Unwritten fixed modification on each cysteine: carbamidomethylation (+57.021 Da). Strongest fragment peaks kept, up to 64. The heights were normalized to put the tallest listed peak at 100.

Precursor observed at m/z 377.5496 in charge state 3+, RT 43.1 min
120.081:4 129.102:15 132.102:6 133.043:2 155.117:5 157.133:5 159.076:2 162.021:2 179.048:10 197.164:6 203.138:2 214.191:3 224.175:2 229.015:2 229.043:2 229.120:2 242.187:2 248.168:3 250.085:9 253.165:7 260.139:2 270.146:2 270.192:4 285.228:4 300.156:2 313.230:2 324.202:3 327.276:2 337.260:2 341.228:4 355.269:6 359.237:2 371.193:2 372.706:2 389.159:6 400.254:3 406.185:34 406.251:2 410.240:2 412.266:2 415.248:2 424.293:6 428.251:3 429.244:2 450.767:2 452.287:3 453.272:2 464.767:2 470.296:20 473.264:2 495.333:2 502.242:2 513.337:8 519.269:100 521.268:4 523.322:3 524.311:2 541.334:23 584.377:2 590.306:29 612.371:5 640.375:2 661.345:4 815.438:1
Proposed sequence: KIIDAALRAC
Confidence: near certain, 99%
Modified residues: only the fixed ones | Molecular formula: C48H87N15O14S | Mass error: -0.7 ppm | Matched intensity: 73% | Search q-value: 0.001 | Protein: Cytochrome c oxidase subunit 5A, mitochondrial (COX5A, P20674) | Organism: Homo sapiens | Residues whose order the peaks leave open: K1-I2
Identified fragments: 519.269 (y4), 406.185 (y3), 590.306 (y5), 541.334 (b5), 470.296 (b4), 179.048 (y1), 250.085 (y2), 513.337 (a5), 355.269 (b3), 389.159 (y3-17), 612.371 (b6), 270.192 (int LR), 341.228 (int ALR), 661.345 (y6), 523.322 (b5-18), 214.191 (a2), 452.287 (b4-18), 242.187 (b2), 133.043 (C(cam) immonium), 502.242 (y4-17), 300.156 (int IDA), 584.377 (a6), 412.266 (int AALR), 371.193 (int IDAA), 224.175 (b2-18), 453.272 (b4-17), 229.120 (int ID), 327.276 (a3), 260.139 (y4^2), 524.311 (b5-17), 337.260 (b3-18)

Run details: The material is from Homo sapiens. Experimental condition: material: frontal cortex; clinical group: Alzheimer's disease. Protein digestion was performed with Lys-N. These are HCD spectra acquired on Orbitrap Eclipse.